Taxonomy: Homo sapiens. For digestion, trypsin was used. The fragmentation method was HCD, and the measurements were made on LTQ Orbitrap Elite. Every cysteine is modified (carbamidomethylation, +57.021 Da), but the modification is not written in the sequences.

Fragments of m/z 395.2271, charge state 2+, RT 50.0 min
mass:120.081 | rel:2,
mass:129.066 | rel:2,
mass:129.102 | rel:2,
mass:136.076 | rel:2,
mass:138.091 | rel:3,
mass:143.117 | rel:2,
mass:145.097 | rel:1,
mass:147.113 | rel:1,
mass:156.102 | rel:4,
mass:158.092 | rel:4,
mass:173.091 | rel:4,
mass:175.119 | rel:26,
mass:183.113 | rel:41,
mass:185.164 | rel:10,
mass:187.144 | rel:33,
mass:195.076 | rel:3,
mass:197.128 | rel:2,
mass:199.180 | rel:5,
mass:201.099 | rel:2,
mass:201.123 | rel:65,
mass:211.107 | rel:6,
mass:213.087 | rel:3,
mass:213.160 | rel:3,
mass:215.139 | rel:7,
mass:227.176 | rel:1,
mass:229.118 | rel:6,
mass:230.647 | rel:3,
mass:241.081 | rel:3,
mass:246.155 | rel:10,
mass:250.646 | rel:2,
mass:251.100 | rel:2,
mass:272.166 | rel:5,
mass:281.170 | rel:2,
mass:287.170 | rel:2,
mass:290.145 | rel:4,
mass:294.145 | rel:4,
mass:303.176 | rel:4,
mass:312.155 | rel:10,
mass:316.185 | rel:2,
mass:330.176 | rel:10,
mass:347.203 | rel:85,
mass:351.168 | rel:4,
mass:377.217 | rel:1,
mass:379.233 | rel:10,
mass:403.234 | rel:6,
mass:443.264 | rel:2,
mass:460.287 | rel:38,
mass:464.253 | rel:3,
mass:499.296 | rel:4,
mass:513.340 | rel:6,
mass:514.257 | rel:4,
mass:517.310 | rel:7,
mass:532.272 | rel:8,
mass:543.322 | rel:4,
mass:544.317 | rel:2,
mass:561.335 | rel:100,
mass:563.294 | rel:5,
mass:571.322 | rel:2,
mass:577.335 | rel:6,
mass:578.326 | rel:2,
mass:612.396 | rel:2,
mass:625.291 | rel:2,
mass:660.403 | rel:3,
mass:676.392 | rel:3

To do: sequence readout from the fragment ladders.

The precursor's neutral mass is 788.440 Da, given m/z 395.2271 and charge 2+.

y fragments, read from the C-terminus, starting with one water and one proton (19.018):
y1 175.119: +156.101 = R
y2 246.155: +71.036 = A
y3 347.203: +101.048 = T
y4 460.287: +113.084 = L/I
y5 561.335: +101.048 = T
y6 660.403: +99.068 = V
Intact peptide (MH+) less the final y ion: 129.04 = E

The match is the peptide EVTITAR. Its calculated mass is 788.439 Da. These steps cannot tell L from I.

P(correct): 99%
Peaks accounted for: {"TA-CO internal": 145.097, "y1-NH3+": 158.092, "TA internal": 173.091, "y1+": 175.119, "TI-CO internal": 187.144, "TI-H2O internal": 197.128, "a2+": 201.123, "b2-H2O+": 211.107, "TI internal": 215.139, "b2+": 229.118, "y4++": 230.647, "y2+": 246.155, "y5-H2O++": 272.166, "y5++": 281.170, "b3-H2O+": 312.155, "TIT internal": 316.185, "y3-NH3+": 330.176, "y3+": 347.203, "y4-NH3+": 443.264, "y4+": 460.287, "y5-H2O+": 543.322, "y5+": 561.335, "y6+": 660.403}